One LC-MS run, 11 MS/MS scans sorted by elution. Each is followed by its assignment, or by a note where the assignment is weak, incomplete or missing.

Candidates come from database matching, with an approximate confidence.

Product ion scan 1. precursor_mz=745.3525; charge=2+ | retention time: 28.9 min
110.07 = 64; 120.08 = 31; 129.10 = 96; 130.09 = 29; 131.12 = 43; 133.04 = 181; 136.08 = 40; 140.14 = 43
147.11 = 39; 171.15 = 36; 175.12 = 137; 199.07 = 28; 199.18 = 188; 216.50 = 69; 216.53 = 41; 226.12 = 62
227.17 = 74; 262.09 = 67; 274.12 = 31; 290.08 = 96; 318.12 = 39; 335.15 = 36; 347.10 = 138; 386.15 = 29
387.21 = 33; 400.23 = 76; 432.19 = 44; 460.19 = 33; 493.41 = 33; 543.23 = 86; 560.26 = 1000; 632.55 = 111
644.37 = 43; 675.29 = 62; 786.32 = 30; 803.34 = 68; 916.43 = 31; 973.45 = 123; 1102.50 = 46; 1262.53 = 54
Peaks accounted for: no assignments
Matches: no reliable match
Several fragments fit a peptide of similar m/z: LLC[Carbamidomethyl]EGLQDPQC[Carbamidomethyl]R [z=2] - y1 175.12, b2 227.17, y2 335.15, b3 387.21, y4 560.26, y5 675.29, y6 803.34, y7 916.43, y8 973.45, y9 1102.50, y10 1262.53

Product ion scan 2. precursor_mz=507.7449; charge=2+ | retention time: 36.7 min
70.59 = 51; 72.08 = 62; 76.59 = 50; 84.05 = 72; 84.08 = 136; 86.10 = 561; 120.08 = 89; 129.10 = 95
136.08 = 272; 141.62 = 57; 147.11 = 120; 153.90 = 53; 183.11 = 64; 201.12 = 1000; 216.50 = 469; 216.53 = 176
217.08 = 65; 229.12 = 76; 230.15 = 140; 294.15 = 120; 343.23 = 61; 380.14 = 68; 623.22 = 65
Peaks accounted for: no assignments
Matches: none found

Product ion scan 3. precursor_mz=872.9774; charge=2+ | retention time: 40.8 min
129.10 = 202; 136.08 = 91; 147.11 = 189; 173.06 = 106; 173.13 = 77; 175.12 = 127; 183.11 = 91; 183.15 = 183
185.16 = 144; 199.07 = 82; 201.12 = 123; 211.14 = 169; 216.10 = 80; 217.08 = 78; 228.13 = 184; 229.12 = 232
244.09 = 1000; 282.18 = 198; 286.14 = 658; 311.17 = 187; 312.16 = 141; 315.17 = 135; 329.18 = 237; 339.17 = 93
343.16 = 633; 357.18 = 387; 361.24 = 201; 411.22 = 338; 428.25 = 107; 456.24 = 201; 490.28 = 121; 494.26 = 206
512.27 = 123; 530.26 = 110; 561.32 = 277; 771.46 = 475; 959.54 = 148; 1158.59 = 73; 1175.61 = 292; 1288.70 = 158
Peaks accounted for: no assignments
Matches: not identified
Several fragments fit a peptide of similar m/z: IDGAVISESTPIAETIK [z=2] - y1 147.11, b2 229.12, b3 286.14, b4 357.18, y3 361.24, b5 456.24, y4 490.28, y5 561.32, y7 771.46, y9 959.54, y11 1175.61, y12 1288.70

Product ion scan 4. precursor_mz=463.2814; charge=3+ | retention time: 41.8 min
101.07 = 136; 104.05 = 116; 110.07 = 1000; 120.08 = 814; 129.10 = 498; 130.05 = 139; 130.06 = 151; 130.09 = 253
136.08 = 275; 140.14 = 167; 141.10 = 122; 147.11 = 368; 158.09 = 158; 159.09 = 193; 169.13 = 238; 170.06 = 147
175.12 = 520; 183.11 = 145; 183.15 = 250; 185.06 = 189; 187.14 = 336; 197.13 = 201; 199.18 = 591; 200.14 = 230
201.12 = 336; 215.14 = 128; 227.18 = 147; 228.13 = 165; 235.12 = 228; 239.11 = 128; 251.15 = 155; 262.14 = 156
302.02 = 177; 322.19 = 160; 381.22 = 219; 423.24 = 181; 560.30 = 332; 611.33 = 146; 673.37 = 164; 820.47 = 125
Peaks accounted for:
mz,ion
101.07,Q immonium
110.07,H immonium
129.10,y1-H2O
130.09,y1-NH3
147.11,y1
199.18,a2
227.18,b2
381.22,y3
820.47,y7
Matches:
- LLLDIPLQTPHK 0.50

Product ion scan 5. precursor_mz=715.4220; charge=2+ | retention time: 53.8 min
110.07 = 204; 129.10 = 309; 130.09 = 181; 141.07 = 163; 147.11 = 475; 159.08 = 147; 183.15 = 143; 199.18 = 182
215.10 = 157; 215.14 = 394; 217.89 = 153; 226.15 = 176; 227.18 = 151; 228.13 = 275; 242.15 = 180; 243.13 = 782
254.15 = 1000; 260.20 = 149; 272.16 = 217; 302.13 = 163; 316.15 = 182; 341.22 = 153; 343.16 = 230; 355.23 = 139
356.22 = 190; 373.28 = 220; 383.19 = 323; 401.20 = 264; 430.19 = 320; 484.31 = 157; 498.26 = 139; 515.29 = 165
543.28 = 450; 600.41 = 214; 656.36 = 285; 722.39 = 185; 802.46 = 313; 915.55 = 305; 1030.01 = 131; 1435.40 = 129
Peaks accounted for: no assignments
Matches: unidentified
Several fragments fit a peptide of similar m/z: GTIEILSDVQLIK [z=2] - y1 147.11, b2 159.08, y2 260.20, y3 373.28, b4 401.20, y5 600.41, y7 802.46, y8 915.55

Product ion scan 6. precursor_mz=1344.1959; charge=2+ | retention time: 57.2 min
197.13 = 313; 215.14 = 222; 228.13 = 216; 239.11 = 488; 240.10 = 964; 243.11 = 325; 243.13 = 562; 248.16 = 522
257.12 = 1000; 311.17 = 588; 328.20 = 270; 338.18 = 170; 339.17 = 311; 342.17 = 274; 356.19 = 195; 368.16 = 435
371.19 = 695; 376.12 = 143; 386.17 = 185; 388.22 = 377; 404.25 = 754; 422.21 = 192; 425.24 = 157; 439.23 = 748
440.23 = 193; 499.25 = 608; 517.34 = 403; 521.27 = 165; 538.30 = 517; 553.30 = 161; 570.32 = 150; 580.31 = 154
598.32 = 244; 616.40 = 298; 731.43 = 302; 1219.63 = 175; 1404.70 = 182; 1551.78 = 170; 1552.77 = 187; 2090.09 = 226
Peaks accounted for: no assignments
Matches: unidentified

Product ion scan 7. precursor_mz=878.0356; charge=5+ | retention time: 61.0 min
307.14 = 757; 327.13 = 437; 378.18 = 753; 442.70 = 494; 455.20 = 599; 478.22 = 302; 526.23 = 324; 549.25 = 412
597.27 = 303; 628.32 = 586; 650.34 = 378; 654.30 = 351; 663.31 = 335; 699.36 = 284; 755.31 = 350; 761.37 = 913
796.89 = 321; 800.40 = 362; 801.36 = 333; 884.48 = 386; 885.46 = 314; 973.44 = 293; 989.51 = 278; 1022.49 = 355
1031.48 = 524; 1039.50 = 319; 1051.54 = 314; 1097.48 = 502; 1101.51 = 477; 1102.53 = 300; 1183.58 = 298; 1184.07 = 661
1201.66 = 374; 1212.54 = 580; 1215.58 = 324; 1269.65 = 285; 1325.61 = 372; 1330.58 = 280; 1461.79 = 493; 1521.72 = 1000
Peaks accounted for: no assignments
Matches: no reliable match

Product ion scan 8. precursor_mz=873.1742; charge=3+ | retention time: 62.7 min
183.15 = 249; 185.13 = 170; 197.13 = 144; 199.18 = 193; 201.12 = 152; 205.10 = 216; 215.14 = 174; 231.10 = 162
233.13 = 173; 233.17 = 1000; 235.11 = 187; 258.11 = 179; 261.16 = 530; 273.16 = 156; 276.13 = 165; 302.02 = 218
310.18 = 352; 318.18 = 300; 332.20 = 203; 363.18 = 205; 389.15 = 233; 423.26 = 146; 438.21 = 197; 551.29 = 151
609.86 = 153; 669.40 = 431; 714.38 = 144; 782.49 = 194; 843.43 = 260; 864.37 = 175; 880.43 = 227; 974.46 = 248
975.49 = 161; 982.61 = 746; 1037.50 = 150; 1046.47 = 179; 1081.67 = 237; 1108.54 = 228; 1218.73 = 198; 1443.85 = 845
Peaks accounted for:
mz,ion
205.10,b2
318.18,b3
363.18,internal-PQH
609.86,y11^2+
669.40,y6
782.49,y7
982.61,y9
1081.67,y10
1218.73,y11
1443.85,y13
Matches:
- GFILTVTELTVPQHVSLLPGQVIR 0.90
Calculated mass: 2616.5003 Da; Organism: Mus musculus

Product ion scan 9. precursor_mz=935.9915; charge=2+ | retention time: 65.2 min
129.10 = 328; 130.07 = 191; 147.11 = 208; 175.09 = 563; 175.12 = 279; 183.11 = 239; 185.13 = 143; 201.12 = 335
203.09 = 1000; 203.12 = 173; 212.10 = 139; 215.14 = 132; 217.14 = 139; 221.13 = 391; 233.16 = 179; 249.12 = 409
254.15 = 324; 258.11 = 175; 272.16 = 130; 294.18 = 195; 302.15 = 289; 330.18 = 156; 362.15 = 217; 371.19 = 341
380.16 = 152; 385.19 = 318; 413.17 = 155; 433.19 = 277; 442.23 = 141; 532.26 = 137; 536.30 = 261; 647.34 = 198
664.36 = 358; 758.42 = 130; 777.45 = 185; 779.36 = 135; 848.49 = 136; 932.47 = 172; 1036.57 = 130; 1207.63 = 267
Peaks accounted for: no assignments
Matches: unknown

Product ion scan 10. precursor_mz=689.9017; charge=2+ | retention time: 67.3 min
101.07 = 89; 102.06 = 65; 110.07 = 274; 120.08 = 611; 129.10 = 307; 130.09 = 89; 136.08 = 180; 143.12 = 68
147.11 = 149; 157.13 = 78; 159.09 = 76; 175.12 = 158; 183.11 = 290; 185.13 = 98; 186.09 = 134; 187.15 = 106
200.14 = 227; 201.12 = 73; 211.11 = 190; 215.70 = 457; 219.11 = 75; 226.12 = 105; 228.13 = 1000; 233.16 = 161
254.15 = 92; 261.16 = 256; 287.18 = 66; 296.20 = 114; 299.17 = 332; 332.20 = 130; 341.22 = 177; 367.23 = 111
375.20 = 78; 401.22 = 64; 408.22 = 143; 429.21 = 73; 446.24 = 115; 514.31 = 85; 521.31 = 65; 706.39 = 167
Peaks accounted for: no assignments
Matches: unidentified

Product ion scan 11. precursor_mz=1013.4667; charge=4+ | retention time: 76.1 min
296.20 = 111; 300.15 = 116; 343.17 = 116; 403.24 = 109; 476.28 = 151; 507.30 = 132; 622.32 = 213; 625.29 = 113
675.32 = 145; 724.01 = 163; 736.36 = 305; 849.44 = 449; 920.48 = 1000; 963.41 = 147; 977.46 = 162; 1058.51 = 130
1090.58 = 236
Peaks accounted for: no assignments
Matches: no confident match

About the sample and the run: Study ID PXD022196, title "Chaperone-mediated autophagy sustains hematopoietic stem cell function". The sample was obtained from Mus musculus. Experimental condition: material: LSK cells (Lin- Sca-1+ c-Kit+ hematopoietic stem and progenitor cells); method: GeLC-MS/MS, Q Exactive HF, positive ion mode; fraction: gel band 04. Enzyme: trypsin.